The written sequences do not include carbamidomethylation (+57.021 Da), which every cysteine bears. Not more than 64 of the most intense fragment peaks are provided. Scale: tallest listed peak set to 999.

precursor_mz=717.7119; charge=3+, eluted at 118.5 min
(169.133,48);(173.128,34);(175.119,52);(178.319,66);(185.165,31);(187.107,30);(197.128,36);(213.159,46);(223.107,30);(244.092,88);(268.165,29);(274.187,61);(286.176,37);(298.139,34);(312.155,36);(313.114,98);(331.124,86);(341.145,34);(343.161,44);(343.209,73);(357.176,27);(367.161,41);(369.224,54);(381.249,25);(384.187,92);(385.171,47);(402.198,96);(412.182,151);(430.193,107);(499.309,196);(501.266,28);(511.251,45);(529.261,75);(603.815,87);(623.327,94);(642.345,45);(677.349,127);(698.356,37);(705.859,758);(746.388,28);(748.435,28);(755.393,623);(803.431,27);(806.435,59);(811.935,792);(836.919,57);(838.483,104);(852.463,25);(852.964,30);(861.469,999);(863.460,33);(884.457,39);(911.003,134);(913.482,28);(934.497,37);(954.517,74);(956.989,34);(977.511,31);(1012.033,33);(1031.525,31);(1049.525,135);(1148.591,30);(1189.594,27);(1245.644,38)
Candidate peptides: {"AGDSVVLVGFGTFSVTDRPAR": 0.99}
Monoisotopic mass: 2150.1120 Da
Matched intensity: 78%
Bonds covered: 12 of 20
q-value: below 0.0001
Order not fixed by the main ion series: A1-G2, G11-D17, P19-A20
Peaks accounted for: 175.119 is y1; 185.165 is int(VL-CO); 187.107 is int(SV); 213.159 is int(VL); 244.092 is b3; 268.165 is int(SVV-H2O); 286.176 is int(SVV); 313.114 is b4-H2O; 331.124 is b4; 343.209 is y3; 402.198 is a5; 412.182 is b5-H2O; 430.193 is b5; 499.309 is y4; 501.266 is a6; 511.251 is b6-H2O; 529.261 is b6; 603.815 is y11++; 642.345 is b7; 677.349 is y12++; 698.356 is y6-NH3; 705.859 is y13++; 746.388 is y14-H2O++; 755.393 is y14++; 811.935 is y15++; 852.463 is y16-H2O++; 852.964 is y16-NH3++; 861.469 is y16++; 884.457 is y8-NH3; 911.003 is y17++; 954.517 is y18++; 1012.033 is y19++; 1031.525 is y9-NH3; 1189.594 is y11-NH3

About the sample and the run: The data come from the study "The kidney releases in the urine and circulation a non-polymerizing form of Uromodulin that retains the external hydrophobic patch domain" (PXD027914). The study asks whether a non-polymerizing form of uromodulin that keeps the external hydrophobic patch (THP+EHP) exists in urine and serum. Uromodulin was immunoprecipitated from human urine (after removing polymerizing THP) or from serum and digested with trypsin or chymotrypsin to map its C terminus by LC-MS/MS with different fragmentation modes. Experimental condition: organism: Homo sapiens; method: Orbitrap Fusion Lumos, trypsin digest, EThcD. enzyme=trypsin. Frag. method: HCD.